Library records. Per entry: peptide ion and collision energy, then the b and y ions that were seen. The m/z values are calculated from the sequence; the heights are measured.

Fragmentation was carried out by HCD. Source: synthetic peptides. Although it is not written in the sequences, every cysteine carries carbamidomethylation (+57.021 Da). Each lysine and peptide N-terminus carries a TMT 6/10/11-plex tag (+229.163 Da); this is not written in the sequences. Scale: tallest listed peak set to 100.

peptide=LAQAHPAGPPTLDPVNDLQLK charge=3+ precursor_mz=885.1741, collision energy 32
343.254 11 b1+
375.727 37 b5++
376.276 33 y1+
414.291 4 b2+
424.253 7 b6++
459.772 19 b7++
488.282 22 b8++
489.360 22 y2+
536.809 7 b9++
542.350 11 b3+
578.350 7 y8++
613.387 33 b4+
617.418 15 y3+
635.859 7 b11++
692.406 11 y10++
730.502 22 y4+
749.914 70 b13++
750.446 100 b5+
798.441 4 b14++
839.982 26 y13++
845.529 11 y5+
847.975 7 b15++
868.493 7 y14++
918.536 15 b7+
952.538 11 y16++
959.572 22 y6+
962.510 11 b17++
975.557 26 b8+
1155.693 63 y8+
1270.720 15 y9+
1383.795 7 b12+
1498.822 7 b13+
1581.905 7 y12+
1678.958 4 y13+
1735.979 4 y14+

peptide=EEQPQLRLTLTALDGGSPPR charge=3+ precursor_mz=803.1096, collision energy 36
175.119 18 y1+
359.213 9 b1+
369.224 18 y3+
488.255 18 b2+
555.809 18 b7++
570.299 100 y6+
616.314 36 b3+
719.417 18 b10++
769.941 9 b11++
798.410 9 y8+
805.459 18 b12++
869.448 18 y9+
896.507 18 y17++
919.515 91 b14++
960.537 18 y18++
970.495 18 y10+
976.536 18 b16++
1020.052 27 b17++
1025.058 9 y19++
1083.579 9 y11+
1117.105 9 b19++
1184.627 9 y12+

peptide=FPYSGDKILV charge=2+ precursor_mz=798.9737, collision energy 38
231.170 8 y2+
377.239 100 b1+
474.291 5 b2+
610.858 2 y9++
627.350 26 b7++
637.355 9 b3+
683.892 27 b8++
701.512 40 y4+
724.387 6 b4+
740.434 18 b9++
781.408 2 b5+
816.539 4 y5+
873.561 7 y6+
896.435 26 b6+
960.593 14 y7+
1123.656 8 y8+
1220.709 55 y9+

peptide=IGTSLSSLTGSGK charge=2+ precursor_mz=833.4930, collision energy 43
343.254 100 b1+
376.276 51 y1+
400.276 57 b2+
433.297 56 y2+
501.323 52 b3+
520.329 33 y3+
577.351 62 y4+
588.355 72 b4+
678.398 55 y5+
701.440 29 b5+
788.472 34 b6+
791.482 19 y6+
875.504 31 b7+
878.514 22 y7+
965.547 25 y8+
988.588 12 b8+
1078.631 7 y9+
1089.635 8 b9+
1146.657 4 b10+
1165.663 8 y10+
1233.689 4 b11+
1266.710 3 y11+
1290.710 2 b12+
1323.732 15 y12+

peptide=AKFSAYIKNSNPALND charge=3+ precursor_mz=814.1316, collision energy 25
248.088 34 y2+
361.172 16 y3+
403.270 4 b3++
446.786 6 b4++
482.305 8 b5++
529.262 72 y5+
563.837 18 b6++
620.379 16 b7++
643.305 6 y6+
799.008 26 b8++
844.380 4 y8+
856.029 14 b9++
899.545 16 b10++
956.567 100 b11++
1040.612 36 b13++
1097.154 30 b14++
1201.637 4 y9+

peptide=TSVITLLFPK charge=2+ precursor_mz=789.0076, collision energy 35
331.218 11 b1+
376.276 11 y1+
418.250 16 b2+
473.328 100 y2+
517.318 32 b3+
620.397 32 y3+
630.402 26 b4+
731.450 29 b5+
733.481 16 y4+
844.534 34 b6+
846.565 9 y5+
947.613 18 y6+
957.618 44 b7+
1060.697 12 y7+
1104.687 23 b8+
1159.765 3 y8+
1246.797 4 y9+

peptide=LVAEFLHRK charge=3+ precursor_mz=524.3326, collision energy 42
266.692 9 y2++
335.222 13 y3++
343.254 62 b1+
376.276 95 y1+
391.764 6 y4++
442.323 44 b2+
465.298 41 y5++
513.360 46 b3+
520.311 4 b7++
529.819 4 y6++
532.377 7 y2+
565.338 20 y7++
614.872 37 y8++
642.402 100 b4+
669.436 8 y3+
782.520 5 y4+
789.471 50 b5+
902.555 22 b6+
929.588 5 y5+
1039.614 5 b7+
1058.631 10 y6+
1129.668 9 y7+
1228.736 3 y8+

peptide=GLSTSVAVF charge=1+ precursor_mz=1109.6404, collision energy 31
287.192 6 b1+
400.276 12 b2+
487.308 14 b3+
588.355 19 b4+
675.387 56 b5+
774.456 60 b6+
845.493 100 b7+
944.561 53 b8+

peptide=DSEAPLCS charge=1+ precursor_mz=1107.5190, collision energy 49
106.050 2 y1+
266.081 11 y2+
345.197 100 b1+
432.229 55 b2+
561.272 41 b3+
632.309 4 b4+

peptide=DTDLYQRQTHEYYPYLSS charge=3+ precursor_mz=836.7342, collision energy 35
106.050 3 y1+
193.082 17 y2+
306.166 2 y3+
345.197 19 b1+
446.245 3 b2+
561.272 52 b3+
566.282 9 y5+
625.322 8 b8++
674.356 12 b4+
675.846 36 b9++
729.345 2 y6+
744.376 51 b10++
808.897 100 b11++
890.429 63 b12++
965.478 2 b6+
971.960 34 b13++
1020.487 3 b14++
1102.018 3 b15++

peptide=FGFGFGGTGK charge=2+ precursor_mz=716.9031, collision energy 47
376.276 33 y1+
377.239 83 b1+
433.297 46 y2+
434.260 100 b2+
534.345 20 y3+
581.328 49 b3+
591.366 18 y4+
638.350 51 b4+
648.388 37 y5+
785.418 14 b5+
795.456 10 y6+
842.440 13 b6+
852.478 16 y7+
899.461 11 b7+
999.546 5 y8+
1000.509 4 b8+
1056.568 7 y9+
1057.530 3 b9+